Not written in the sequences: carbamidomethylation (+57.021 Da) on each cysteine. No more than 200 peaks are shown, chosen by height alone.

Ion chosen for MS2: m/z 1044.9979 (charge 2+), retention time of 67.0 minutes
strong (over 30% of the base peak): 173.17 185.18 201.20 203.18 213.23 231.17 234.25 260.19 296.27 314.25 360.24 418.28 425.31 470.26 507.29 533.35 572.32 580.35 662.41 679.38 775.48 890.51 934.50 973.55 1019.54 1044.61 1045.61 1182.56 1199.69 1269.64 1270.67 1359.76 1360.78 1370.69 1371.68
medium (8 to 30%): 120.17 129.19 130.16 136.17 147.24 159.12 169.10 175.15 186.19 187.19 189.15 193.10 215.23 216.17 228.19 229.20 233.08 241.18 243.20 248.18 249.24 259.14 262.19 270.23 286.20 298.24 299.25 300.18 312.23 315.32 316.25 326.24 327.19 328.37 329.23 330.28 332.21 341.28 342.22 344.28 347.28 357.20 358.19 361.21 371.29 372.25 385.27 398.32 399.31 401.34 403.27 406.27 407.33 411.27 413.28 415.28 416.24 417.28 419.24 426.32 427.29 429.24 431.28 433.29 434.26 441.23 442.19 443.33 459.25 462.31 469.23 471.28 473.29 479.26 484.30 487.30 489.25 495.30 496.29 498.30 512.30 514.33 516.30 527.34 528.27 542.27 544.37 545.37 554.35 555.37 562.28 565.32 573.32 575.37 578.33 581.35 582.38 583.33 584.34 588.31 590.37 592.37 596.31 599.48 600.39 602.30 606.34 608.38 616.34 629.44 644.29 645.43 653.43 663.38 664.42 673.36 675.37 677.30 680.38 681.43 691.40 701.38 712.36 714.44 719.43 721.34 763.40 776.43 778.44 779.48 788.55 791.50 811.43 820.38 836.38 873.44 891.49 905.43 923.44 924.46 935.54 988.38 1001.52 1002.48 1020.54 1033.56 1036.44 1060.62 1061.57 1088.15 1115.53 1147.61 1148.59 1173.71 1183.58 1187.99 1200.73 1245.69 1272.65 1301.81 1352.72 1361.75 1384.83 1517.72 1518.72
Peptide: VITEEFTSYEDIEDALSK (0.99)
PTMs: none | Chemical formula: C92H141N19O36 | Monoisotopic mass: 2087.9787 Da | Precursor error: +1.2 ppm | Backbone bonds with an ion: 16 of 17 | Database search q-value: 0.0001 | Source protein: Gelsolin-like domain-containing protein (A0A913XRM5) | Location: 255-272 | Observed mass: 2087.981 Da
Fragment matches:
120.17	imm(F)
129.19	y1-H2O
136.17	imm(Y)
147.24	y1
185.18	a2
213.23	b2
234.25	y2
286.20	a3
296.27	b3-H2O
314.25	b3
329.23	y3-H2O
330.28	y3-NH3
347.28	y3
415.28	a4
418.28	y4
419.24	y4 M+1
425.31	b4-H2O
443.33	b4
516.30	y5-NH3
533.35	y5
544.37	a5
554.35	b5-H2O
572.32	b5
573.32	b5 M+1
662.41	y6
663.38	y6 M+1
691.40	a6
701.38	b6-H2O
719.43	b6
775.48	y7
776.43	y7 M+1
820.38	b7
873.44	y8-NH3
890.51	y8
891.49	y8 M+1
1019.54	y9
1020.54	y9 M+1
1182.56	y10
1183.58	y10 M+1
1199.69	b10
1200.73	b10 M+1
1269.64	y11
1270.67	y11 M+1
1352.72	y12-H2O
1370.69	y12
1371.68	y12 M+1
1517.72	y13
1518.72	y13 M+1

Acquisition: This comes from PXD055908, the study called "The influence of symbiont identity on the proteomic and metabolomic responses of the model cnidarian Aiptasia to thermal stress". The sample originates from Exaiptasia diaphana. The sample: material: host tissue fraction (symbionts removed). enzyme=trypsin. Note that the data were acquired on Orbitrap Fusion Lumos with HCD fragmentation. MS2 resolution: low (0.5 m/z tolerance).